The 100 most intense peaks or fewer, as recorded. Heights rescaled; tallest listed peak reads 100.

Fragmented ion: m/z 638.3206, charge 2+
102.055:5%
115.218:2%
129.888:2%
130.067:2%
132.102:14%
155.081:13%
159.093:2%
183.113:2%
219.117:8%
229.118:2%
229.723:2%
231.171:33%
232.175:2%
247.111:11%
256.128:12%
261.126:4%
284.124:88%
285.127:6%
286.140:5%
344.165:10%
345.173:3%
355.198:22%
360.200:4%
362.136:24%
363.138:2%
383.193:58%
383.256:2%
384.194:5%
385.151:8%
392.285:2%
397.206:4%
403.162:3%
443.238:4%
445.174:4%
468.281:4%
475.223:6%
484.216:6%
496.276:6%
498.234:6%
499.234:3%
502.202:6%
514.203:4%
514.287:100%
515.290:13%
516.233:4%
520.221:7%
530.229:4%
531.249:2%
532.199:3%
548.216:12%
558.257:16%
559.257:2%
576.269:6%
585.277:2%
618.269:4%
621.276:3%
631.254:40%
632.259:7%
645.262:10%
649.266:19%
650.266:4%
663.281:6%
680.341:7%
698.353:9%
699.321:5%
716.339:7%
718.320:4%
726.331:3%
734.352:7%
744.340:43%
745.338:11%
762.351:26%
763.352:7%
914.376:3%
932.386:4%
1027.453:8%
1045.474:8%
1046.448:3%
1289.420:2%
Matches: {"M[Oxidation]VDWTIPGEVL": 0.99}
Elemental formula: C58H90N12O18S
Order not shown by the fragments: M1-V2, P7-E9
What each peak is: 102.055: Imm-E; 132.102: y1+; 155.081: int. PG; 159.093: Imm-W; 183.113: b2-CH4SO+; 219.117: a2+; 229.118: int. EV; 231.171: y2+; 232.175: y2+ M+1; 247.111: b2+; 284.124: int. PGE; 285.127: int. PGE M+1; 286.140: int. GEV; 362.136: b3+; 363.138: b3+ M+1; 383.193: int. PGEV; 384.194: int. PGEV M+1; 385.151: int. DWT-H2O; 397.206: int. IPGE; 403.162: int. DWT; 484.216: b4-CH4SO+; 496.276: y5-H2O+; 514.287: y5+; 515.290: y5+ M+1; 520.221: a4+; 548.216: b4+; 631.254: b5-H2O+; 632.259: b5-H2O+ M+1; 649.266: b5+; 650.266: b5+ M+1; 698.353: b6-CH4SO+; 734.352: a6+; 744.340: b6-H2O+; 745.338: b6-H2O+ M+1; 762.351: b6+; 763.352: b6+ M+1; 1027.453: b9-H2O+; 1045.474: b9+

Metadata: The sample: organism: Desulfofundulus kuznetsovii; strain: TPOSR; material: cells; genotype: wild type; treatment: electron donor: butanol; dose: 5 mM; medium: sulfate basal medium with cobalt and vitamin B12; time: mid-exponential phase; setting: 55 °C. The protease used was trypsin. MS/MS on Orbitrap Exploris 480, fragmentation by HCD.